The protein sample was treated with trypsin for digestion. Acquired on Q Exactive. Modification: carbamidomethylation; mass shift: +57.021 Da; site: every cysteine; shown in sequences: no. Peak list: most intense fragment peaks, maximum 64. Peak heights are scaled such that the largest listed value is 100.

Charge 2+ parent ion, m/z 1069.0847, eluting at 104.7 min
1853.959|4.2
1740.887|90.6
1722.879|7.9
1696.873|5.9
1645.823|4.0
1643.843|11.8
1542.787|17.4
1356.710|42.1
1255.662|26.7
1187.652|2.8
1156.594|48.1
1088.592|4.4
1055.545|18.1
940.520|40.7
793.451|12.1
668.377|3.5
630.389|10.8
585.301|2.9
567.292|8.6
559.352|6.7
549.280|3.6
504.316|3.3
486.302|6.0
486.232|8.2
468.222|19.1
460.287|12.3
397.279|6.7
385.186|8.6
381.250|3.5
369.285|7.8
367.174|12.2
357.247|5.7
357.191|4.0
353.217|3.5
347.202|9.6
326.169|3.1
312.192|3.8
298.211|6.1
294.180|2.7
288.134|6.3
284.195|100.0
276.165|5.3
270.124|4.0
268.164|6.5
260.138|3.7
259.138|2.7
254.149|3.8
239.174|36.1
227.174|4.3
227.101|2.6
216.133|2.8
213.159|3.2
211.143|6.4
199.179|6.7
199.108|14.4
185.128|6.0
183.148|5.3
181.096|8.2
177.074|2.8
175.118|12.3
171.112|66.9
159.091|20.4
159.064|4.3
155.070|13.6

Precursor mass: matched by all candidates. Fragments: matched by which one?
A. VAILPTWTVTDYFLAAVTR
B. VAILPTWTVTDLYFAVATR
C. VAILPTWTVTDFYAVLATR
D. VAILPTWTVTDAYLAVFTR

VAILPTWTVTDFYAVLATR, labeled C. b and y ions matched in the spectrum: 15 for A, 15 for B, 19 for C and 14 for D.

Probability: 99%
Ions assigned: {"y1": 175.118, "y2": 276.165, "y3": 347.202, "y4": 460.287, "y5": 559.352, "y6": 630.389, "y7": 793.451, "y8": 940.520, "y9": 1055.545, "y10": 1156.594, "y11": 1255.662, "y12": 1356.710, "y13": 1542.787, "y14": 1643.843, "y15": 1740.887, "y16": 1853.959, "b2": 171.112, "b3": 284.195, "b4": 397.279, "y2-NH3": 259.138, "y15-H2O": 1722.879, "a4": 369.285, "int. PT-H2O": 181.096, "int. LP-CO": 183.148, "int. AI": 185.128, "int. PT": 199.108, "int. IL-CO": 199.179, "int. LP": 211.143, "int. VL": 213.159, "int. IL": 227.174, "int. TW-CO": 260.138, "int. TW-H2O": 270.124, "int. TW": 288.134, "int. LPT-H2O": 294.180, "int. AIL": 298.211, "int. LPT": 312.192, "int. PTW-H2O": 367.174, "int. PTW": 385.186, "int. PTWT": 486.232, "int. PTWTV": 585.301, "imm W": 159.091}